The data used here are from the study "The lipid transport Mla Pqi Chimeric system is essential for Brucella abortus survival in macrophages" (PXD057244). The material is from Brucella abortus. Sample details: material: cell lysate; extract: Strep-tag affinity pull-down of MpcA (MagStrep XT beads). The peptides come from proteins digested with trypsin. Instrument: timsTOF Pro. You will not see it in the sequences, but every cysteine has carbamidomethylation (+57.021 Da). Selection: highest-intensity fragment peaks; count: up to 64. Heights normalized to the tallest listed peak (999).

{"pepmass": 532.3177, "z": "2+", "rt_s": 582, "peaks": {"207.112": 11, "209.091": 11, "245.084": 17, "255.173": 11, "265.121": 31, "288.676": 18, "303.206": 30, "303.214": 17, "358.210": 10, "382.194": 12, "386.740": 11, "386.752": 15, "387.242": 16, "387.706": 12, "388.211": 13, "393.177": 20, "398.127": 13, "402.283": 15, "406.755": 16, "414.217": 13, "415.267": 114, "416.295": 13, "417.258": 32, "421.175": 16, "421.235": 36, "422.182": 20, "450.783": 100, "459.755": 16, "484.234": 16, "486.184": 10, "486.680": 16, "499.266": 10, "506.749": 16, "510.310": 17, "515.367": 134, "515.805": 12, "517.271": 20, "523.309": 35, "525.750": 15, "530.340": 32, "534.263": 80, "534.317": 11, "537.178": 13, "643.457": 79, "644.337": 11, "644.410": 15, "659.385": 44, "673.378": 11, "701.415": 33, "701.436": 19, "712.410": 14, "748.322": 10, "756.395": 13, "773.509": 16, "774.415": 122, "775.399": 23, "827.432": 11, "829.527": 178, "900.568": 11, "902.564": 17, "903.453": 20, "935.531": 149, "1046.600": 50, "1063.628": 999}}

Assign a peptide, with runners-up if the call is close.
YAGEKIVRK - firm

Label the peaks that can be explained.
a2 = 207.112; y2 = 303.214; y6++ = 386.752; a4 = 393.177; y3 = 402.283; y7-NH3++ = 406.755; y7++ = 415.267; b4 = 421.175; y8++ = 450.783; y4 = 515.367; precursor-H2O++ = 523.309; y5 = 643.457; b6-H2O = 644.337; y7 = 829.527; y8 = 900.568; precursor = 1063.628

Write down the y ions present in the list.
y2, y3, y4, y5, y6, y7 and y8.

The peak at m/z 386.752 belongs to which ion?
m/z 386.752 = y6++; the last 6 residues (EKIVRK), charge 2+.

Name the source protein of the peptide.
Large ribosomal subunit protein uL6 (rplF, Q57CS3), residues 164 to 172.

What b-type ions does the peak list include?
b4.